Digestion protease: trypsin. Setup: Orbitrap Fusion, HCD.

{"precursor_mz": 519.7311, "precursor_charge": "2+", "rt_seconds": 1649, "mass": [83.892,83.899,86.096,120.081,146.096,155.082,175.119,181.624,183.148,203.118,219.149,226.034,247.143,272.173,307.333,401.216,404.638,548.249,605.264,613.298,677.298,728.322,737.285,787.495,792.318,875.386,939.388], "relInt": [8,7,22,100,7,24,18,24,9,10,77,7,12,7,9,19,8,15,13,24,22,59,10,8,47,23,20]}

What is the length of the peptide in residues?
A total of 8 residues.

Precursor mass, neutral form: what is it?
It comes to 1037.448 Da, via (m/z − 1.00728) × 2.

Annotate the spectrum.
175.119,y1
401.216,y3
548.249,y4
677.298,y5
792.318,y6
939.388,y7
247.143,b2
613.298,y5-CH4SO
728.322,y6-CH4SO
875.386,y7-CH4SO
219.149,a2
120.081,F immonium

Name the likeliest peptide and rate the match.
1) VFDEM(+15.99)PER (99%)

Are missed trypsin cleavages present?
Missed cleavages: none.

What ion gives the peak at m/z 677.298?
The ion observed at m/z 677.298 is y5. It represents the last 5 residues (EMPER), charge 1+.

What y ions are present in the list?
y1, y3, y4, y5, y6 and y7.